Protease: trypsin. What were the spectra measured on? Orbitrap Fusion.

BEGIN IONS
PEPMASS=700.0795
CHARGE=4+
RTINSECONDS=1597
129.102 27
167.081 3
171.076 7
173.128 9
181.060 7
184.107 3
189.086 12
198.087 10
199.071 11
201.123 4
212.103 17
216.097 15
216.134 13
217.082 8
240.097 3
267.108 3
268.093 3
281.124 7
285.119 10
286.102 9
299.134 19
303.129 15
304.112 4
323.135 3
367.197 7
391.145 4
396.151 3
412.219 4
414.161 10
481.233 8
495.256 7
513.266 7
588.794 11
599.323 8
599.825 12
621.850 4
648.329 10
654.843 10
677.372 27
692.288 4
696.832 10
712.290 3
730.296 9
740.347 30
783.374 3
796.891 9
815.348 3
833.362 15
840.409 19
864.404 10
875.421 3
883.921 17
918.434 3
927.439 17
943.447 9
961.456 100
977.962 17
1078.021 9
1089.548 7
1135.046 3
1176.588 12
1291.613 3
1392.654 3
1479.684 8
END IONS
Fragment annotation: y5 (648.329) | y7 +SE (864.404) | y8 +P (961.456) | y8^2 (481.233) | y9 +K (1089.548) | y10 +S (1176.588) | y10^2 (588.794) | y11 +D (1291.613) | y12 +T (1392.654) | y12^2 (696.832) | y13 +S (1479.684) | y13^2 (740.347) | y14^2 +I (796.891) | y15^2 +S (840.409) | y16^2 +S (883.921) | y17^2 +S (927.439) | y18^2 +T (977.962) | y20^2 +SL (1078.021) | y21^2 +N (1135.046) | b2 +ES (217.082) | b3 +S (304.112) | b7 (730.296) | y1-18 (129.102) | y8-18 (943.447) | y17-18^2 (918.434) | b2-18 (199.071) | b3-18 (286.102) | b4-18 (414.161) | b7-18 (712.290) | a2 (189.086) | internal SL-28 (173.128) | internal PN-28 (184.107) | internal SQ-18 (198.087) | internal SL (201.123) | internal PN (212.103) | internal SQ (216.097) | internal SK (216.134) | internal PNS-18 (281.124) | internal SSQ-18 (285.119) | internal PNS (299.134) | internal SSQ (303.129) | internal STDS (391.145) | internal PNSL (412.219) | internal PNSLT (513.266)
Assignment: ESSQPNSLTSSSISTDSKPSESREEK
ID confidence: 99%
Also possible: none
Elemental formula: C111H185N33O51
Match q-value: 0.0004
Observed mass: 2796.289 Da
Stretches of unproven order: E1-S2, Q4-P5, S20-E21, S22-K26